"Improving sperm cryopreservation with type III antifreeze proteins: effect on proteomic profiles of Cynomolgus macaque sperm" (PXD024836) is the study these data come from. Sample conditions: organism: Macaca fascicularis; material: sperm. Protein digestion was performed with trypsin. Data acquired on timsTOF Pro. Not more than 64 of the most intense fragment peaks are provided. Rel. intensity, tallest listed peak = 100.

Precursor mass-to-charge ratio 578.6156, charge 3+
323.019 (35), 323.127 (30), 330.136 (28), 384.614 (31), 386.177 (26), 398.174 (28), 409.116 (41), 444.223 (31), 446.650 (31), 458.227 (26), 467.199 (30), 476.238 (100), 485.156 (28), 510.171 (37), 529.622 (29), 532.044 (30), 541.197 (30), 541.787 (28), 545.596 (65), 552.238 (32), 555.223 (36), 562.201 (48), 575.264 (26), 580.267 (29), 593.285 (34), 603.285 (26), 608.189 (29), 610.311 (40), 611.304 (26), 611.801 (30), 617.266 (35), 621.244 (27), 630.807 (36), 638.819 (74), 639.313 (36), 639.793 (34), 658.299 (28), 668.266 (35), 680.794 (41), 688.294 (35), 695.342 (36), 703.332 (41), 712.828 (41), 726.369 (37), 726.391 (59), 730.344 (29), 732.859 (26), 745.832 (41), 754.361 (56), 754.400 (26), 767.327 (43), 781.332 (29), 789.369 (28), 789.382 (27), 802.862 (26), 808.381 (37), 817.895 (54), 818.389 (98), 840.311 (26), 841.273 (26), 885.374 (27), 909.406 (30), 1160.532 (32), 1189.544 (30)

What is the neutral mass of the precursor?
Applying (m/z − 1.00728) × 3 yields 1732.825 Da.

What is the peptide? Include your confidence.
{"VGATEGHDLQHISNQK": "99%"}

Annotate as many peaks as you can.
458.227 b5, 476.238 y4, 541.787 y9²⁺, 545.596 y15³⁺, 610.311 y10²⁺, 638.819 y11²⁺, 703.332 y12²⁺, 726.391 y6, 730.344 b14²⁺, 767.327 b8, 789.382 y14²⁺, 817.895 y15²⁺